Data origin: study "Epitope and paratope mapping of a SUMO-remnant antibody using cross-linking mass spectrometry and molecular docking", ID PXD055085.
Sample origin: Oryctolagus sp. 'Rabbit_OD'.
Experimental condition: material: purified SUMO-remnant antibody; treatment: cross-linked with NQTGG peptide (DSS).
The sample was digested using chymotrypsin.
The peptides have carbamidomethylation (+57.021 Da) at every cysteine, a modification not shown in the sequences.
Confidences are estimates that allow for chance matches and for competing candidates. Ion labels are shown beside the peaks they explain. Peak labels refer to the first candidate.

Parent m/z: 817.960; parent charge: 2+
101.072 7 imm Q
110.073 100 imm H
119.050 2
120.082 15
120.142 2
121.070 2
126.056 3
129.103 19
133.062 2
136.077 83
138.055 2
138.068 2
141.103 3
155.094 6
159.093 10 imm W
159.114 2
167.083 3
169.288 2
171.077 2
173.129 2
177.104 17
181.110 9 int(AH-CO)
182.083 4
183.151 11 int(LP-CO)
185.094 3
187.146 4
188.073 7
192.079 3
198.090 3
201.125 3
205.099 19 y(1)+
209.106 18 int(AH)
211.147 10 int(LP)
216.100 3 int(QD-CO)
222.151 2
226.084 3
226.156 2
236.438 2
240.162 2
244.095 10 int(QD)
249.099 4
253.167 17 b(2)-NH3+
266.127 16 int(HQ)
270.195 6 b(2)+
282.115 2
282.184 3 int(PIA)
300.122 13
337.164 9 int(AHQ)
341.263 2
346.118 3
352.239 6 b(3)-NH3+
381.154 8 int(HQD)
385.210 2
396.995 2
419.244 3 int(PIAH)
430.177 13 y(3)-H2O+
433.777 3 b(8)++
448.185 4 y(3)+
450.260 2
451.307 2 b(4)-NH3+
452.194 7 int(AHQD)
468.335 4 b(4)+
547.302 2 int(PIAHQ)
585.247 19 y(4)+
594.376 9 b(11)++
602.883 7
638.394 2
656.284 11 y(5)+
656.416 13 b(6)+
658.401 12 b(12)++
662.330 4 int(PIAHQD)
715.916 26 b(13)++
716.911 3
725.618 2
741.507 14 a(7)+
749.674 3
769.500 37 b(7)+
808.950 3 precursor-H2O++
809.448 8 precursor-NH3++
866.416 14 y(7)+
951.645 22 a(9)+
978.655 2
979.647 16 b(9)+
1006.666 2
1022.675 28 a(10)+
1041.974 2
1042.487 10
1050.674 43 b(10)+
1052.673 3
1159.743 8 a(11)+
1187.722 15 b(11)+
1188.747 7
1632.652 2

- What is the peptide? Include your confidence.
  IRVVSTLPIAHQDW
Certainty: 99%
Other possibilities: nothing close

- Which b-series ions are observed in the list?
  b2, b4, b6, b7, b8, b9, b10, b11, b12 and b13.

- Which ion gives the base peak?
  The annotation at m/z 110.073 is imm H, which stands for the immonium ion of histidine.

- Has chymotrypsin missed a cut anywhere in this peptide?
  No missed cleavages.